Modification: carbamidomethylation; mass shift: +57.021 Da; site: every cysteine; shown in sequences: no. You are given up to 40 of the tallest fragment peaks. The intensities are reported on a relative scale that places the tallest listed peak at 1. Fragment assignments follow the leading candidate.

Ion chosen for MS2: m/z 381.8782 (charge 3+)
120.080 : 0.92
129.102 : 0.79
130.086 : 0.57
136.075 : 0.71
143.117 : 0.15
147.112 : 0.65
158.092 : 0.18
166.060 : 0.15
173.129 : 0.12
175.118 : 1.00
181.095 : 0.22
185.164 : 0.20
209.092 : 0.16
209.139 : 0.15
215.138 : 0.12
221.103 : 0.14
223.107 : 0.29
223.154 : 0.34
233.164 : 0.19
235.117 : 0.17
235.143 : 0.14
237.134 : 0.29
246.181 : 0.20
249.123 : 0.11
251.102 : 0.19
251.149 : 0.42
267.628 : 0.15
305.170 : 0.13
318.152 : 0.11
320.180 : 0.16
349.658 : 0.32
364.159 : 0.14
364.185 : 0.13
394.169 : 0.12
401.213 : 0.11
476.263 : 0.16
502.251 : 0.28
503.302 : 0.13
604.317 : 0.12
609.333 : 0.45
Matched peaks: 147.11 (y1) | 246.18 (y2) | 609.33 (y5) | 305.17 (y5²⁺) | 129.10 (y1-H2O) | 130.09 (y1-NH3)
Proposed sequence: NGLHLPEHVK, probability 90%
PTMs: none
Chemical formula: C51H82N16O14
Calculated mass: 1142.6196 Da
Protein: Neurolysin, mitochondrial (Nln, Q91YP2)
Protein positions: 176-185
Protein's organism: Mus musculus
Order not fixed by the main ion series: N1-L5, P6-H8

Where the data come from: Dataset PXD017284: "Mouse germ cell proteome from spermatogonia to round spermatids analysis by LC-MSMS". Species of origin: Mus musculus. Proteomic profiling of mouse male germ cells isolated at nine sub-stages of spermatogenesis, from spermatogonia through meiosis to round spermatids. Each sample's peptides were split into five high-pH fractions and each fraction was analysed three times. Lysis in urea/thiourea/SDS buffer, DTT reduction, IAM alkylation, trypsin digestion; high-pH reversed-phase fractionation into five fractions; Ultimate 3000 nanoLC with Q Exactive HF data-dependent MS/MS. Conditions of this sample: material: male germ cells; fraction: fraction 2. The enzyme used for digestion was trypsin. Acquisition: HCD on Q Exactive HF.